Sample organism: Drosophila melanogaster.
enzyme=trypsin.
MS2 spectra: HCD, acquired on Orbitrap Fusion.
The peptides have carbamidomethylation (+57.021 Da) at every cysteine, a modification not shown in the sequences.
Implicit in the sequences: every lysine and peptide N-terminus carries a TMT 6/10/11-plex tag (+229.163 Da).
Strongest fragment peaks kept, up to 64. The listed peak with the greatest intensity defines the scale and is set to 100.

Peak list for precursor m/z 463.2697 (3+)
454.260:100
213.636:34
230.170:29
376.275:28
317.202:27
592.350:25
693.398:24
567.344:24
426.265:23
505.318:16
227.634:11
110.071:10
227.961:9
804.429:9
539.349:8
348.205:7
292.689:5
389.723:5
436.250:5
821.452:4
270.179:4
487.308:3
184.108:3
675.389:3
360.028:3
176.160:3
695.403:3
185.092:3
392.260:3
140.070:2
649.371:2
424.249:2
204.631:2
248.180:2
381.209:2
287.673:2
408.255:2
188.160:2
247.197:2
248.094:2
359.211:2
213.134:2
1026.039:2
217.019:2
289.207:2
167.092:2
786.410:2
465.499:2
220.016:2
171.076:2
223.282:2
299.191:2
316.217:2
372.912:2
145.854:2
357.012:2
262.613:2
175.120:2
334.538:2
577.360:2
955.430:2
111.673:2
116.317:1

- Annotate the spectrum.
  110.071: H immonium, 227.634: b2^2, 230.170: intact tag, 287.673: y3-H2O^2, 289.207: a1, 317.202: b1, 348.205: b4^2, 376.275: y1, 389.723: b5-H2O^2, 426.265: a2, 436.250: b2-H2O, 454.260: b2, 487.308: y2-H2O, 505.318: y2, 539.349: a3, 567.344: b3, 592.350: y3, 675.389: y4-H2O, 693.398: y4, 695.403: b4, 804.429: y5-NH3, 821.452: y5

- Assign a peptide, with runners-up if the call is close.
  SHIQTSEK (prob. 99%)

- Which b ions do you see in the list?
  b1, b2, b3 and b4.